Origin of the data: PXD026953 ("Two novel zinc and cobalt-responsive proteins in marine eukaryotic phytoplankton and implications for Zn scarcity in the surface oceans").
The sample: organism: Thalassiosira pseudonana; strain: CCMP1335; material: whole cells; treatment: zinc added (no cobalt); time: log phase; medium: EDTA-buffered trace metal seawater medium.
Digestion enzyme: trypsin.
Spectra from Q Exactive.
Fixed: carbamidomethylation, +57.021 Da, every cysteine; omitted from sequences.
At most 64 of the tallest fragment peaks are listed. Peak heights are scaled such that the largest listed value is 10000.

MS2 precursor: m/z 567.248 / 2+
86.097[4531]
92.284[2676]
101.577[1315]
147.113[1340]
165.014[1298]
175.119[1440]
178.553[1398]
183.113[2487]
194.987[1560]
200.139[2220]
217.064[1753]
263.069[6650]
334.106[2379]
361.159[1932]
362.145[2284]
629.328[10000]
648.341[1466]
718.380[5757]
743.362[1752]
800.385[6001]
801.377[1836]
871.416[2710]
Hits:
1. M(+15.99)DAGNPDIER | 99%
Chemical formula: C44H72N14O19S
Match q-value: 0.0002
Neutral mass: 1132.481 Da
Matched peaks: 629.33: y(5), 263.07: b(2), 800.39: y(7), 86.10: imm(L/I), 871.42: y(8), 334.11: b(3), 743.36: y(6), 175.12: y(1)